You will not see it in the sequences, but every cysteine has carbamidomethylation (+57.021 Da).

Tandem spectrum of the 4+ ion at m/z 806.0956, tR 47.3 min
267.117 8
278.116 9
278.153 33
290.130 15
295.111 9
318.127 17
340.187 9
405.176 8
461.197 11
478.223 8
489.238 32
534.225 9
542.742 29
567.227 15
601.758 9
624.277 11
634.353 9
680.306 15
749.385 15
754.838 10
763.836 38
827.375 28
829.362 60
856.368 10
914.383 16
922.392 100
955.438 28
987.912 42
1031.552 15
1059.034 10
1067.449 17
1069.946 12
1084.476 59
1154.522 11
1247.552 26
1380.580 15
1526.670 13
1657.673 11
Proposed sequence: NNSNHIFQEYMWMENEEEFDKEVMK [99%]
Chemical formula: C140H201N35O47S3
Mass error: -1.3 ppm
Share of listed intensity explained: 86%
Neutral mass: 3220.353 Da
Residues the ladder does not order: N1-H5, E14-E16, E17-F19, K21-V23, M24-K25
Annotated peaks:
  267.117 int(YM-CO)
  278.153 y2
  290.130 int(MW-CO)
  295.111 int(YM)
  318.127 int(MW)
  405.176 int(FQE)
  478.223 b8++
  489.238 y4-NH3
  534.225 b9-NH3++
  542.742 b9++
  567.227 b5
  624.277 b10++
  634.353 y5
  680.306 b6
  749.385 y6
  754.838 y12-H2O++
  763.836 y12++
  827.375 b7
  829.362 y13++
  922.392 y14++
  955.438 b8
  987.912 y15++
  1067.449 b9-NH3
  1084.476 b9
  1154.522 y9
  1247.552 b10
  1380.580 y11-NH3
  1526.670 y12

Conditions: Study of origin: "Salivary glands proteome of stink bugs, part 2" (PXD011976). The sample was taken from Nezara viridula. Conditions of this sample: material: salivary glands; sex and stage: mature female; extract: soluble protein extract, trypsin digest. Proteolysis: trypsin. The instrument in this experiment was Q Exactive Plus.